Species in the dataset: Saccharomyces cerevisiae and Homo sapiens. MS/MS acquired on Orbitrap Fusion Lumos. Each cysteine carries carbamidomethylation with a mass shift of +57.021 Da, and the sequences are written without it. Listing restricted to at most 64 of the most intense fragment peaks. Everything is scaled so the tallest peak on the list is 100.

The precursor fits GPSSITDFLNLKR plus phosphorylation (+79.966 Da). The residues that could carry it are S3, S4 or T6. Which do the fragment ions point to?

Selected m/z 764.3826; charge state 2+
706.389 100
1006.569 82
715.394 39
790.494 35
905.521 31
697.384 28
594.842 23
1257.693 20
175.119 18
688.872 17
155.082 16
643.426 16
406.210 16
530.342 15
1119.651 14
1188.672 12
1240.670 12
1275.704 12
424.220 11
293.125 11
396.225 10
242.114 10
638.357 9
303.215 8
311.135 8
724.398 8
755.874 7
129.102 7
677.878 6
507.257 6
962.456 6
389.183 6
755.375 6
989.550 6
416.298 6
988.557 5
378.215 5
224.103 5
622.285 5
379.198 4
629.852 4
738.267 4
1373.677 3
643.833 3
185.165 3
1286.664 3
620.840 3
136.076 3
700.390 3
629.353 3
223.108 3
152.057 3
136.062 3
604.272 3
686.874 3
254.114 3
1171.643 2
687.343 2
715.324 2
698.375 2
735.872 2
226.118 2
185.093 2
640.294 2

b3 at 242.114, y10²⁺ at 643.833 and y10 at 1286.664 can be matched with the modification on S4, but not with it on S3. The evidence from y8 at 1006.569 and y9 at 1119.651 fits S4 and not T6. Site = S4; peptide = GPSS[Phospho]ITDFLNLKR.

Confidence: near certain, 99%
Identified fragments:
155.082 b2
175.119 y1
185.093 PS internal
224.103 b3-H2O
242.114 b3
303.215 y2
311.135 b4-H3PO4
416.298 y3
424.220 b5-H3PO4
530.342 y4
594.842 y10-H3PO4²⁺
638.357 y11-H3PO4²⁺
640.294 b7-H3PO4
643.426 y5
643.833 y10²⁺
687.343 y11²⁺
715.394 prec-H3PO4²⁺
735.872 y12²⁺
738.267 b7
755.375 prec-H2O²⁺
755.874 prec-NH3²⁺
790.494 y6
905.521 y7
988.557 y8-H2O
989.550 y8-NH3
1006.569 y8
1119.651 y9
1188.672 y10-H3PO4
1275.704 y11-H3PO4
1286.664 y10
1373.677 y11